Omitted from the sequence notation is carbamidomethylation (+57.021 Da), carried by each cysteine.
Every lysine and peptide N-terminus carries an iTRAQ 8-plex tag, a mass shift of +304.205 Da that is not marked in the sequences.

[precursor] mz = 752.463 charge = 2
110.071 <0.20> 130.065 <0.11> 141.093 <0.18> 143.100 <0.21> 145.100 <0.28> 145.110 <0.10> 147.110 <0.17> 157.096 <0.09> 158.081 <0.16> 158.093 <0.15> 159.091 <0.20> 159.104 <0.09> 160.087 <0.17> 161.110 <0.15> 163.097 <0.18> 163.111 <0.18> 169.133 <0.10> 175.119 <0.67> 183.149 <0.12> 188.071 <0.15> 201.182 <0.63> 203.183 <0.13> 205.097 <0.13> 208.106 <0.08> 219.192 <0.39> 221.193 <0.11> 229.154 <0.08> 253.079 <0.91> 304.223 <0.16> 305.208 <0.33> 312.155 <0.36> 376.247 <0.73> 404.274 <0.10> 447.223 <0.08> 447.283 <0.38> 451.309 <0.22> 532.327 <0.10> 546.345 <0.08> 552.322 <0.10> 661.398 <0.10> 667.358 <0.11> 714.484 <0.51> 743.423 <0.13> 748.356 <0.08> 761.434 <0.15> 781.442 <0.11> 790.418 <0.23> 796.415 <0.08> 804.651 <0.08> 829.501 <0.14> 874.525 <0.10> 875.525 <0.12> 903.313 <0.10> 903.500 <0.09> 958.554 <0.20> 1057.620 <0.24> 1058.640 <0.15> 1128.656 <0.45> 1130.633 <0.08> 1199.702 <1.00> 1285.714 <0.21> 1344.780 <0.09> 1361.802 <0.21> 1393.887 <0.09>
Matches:
#1 AAVEDLVTLLR	90%
Modified residues: only the fixed ones | Elemental formula: C60[13C]7H118N17[15N]O20 | Theoretical neutral mass: 1502.8975 Da | Matched intensity: 28% | Cleavages seen: 7 of 10 | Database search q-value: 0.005 | Protein match: E3 ubiquitin-protein ligase (C7M84_017334, A0A423SKN8) | Position in protein: 887-897 | Taxon: Penaeus vannamei | Measured neutral mass: 1502.911 Da | Residues the ladder does not order: V7-L10
Peak identities:
y1-NH3	158.093
y1	175.119
b1	376.247
b2	447.283
b3	546.345
y6	714.484
b5	790.418
y7	829.501
b6	903.500
y8	958.554
y9	1057.620
y10	1128.656

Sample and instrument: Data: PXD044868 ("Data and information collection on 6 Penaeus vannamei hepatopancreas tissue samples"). Source organism: Penaeus vannamei. Experimental condition: material: hepatopancreas; treatment: white spot syndrome virus infection; time: 12 h post infection. The proteins had been digested by trypsin. Mass spectrometer: Q Exactive HF.